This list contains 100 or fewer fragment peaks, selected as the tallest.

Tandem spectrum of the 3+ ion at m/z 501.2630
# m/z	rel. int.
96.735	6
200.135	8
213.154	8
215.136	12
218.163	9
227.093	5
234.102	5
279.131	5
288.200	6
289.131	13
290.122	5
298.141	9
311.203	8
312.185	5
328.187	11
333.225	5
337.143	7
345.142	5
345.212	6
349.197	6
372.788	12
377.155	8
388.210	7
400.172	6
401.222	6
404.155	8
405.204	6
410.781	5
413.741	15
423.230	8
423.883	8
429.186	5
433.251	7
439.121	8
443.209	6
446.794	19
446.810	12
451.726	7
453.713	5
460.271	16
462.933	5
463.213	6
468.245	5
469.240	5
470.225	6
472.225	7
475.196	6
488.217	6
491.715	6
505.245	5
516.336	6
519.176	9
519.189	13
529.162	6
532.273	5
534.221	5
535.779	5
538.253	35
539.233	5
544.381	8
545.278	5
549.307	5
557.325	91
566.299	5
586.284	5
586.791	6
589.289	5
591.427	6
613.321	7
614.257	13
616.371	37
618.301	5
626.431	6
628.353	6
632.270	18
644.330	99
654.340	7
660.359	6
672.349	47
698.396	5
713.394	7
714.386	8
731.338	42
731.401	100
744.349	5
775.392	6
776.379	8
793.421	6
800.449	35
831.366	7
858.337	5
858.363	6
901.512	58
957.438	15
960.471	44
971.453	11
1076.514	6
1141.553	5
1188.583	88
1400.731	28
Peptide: TLVLDC(cam)KDPEIAK [0.99]
Chemical formula: C65H112N16O22S; Calculated monoisotopic mass: 1500.7858 Da; Precursor mass error: -12.4 ppm; Intensity explained: 40%; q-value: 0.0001; Measured neutral mass: 1500.767 Da
Peak assignments: y11++ (644.330), y5 (557.325), y10 (1188.583), y6 (672.349), y8 (960.471), y9++ (538.253), y7 (800.449), y12 (1400.731), y4 (460.271), b2 (215.136), VLD internal (328.187), DC(cam)K internal (404.155), y8-NH3++ (472.225), y6-H2O (654.340), b10++ M+1 (586.791), b10++ (586.284)

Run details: Cleavage enzyme: trypsin.